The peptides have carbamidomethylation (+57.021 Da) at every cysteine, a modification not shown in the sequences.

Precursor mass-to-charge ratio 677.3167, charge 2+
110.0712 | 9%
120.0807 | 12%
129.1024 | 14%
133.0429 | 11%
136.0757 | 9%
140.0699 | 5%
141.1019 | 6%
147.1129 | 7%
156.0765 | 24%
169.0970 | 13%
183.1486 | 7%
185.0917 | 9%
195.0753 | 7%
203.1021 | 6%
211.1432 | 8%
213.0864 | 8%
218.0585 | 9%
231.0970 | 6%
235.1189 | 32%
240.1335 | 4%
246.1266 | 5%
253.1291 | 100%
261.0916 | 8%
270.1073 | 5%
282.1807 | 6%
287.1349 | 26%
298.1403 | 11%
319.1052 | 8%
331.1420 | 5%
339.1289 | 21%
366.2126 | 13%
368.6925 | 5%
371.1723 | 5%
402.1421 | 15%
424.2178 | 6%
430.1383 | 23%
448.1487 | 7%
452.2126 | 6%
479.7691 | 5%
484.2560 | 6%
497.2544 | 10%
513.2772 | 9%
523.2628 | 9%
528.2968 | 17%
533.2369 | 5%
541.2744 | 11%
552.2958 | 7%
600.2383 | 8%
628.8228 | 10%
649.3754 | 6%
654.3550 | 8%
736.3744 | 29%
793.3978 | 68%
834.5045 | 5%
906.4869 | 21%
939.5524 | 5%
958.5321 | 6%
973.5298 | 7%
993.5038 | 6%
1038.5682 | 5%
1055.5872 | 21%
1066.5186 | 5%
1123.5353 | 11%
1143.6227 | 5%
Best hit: ETGCLGPSWLPH
Confidence in the match: 0.99
Chemical formula: C60H88N16O18S
Mass error: +0.4 ppm
Explained intensity: 58%
Cleavages seen: 9 of 11
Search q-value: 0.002
Measured neutral mass: 1352.619 Da
Peptide ends: one end was not made by the enzyme
Peaks accounted for: 253.13 = y2, 793.40 = y7, 235.12 = y2-18, 736.37 = y6, 156.08 = y1, 430.14 = b4-18, 906.49 = y8, 366.21 = y3, 1123.54 = y10, 133.04 = immonium C(cam), 110.07 = immonium H, 218.06 = internal-GC, 185.09 = internal-PS, 211.14 = internal-LP, 213.09 = b2-18, 319.11 = internal-TGC, 600.24 = b6-18, 448.15 = b4, 183.15 = internal-LP-28, 552.30 = y4, 231.10 = b2, 203.10 = a2, 484.26 = internal-PSWL, 270.11 = b3-18, 331.14 = internal-GCL, 368.69 = y6^2, 371.17 = internal-PSW, 1066.52 = y9

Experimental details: Experimental condition: run type: standard; material: synthetic tryptic peptide pool. Mass spectrometer Orbitrap Fusion ETD, fragmentation HCD. The peptides are synthetic standards.